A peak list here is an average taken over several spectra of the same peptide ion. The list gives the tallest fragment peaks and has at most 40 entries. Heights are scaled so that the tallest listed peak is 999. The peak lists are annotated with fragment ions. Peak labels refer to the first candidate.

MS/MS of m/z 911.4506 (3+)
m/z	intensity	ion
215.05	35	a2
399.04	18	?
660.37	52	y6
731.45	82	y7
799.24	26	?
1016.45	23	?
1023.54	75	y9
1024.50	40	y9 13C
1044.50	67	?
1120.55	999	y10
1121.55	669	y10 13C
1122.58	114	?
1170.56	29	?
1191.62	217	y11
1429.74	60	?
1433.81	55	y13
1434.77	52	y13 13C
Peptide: QNAGVVGQDSETIELAPEYAEAIATR
P(correct): 0.60
Other possibilities: something unlisted 0.40

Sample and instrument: The origin of the sample is Escherichia coli. The spectra were recorded with HCD fragmentation. MS2 resolution: low (0.5 m/z tolerance).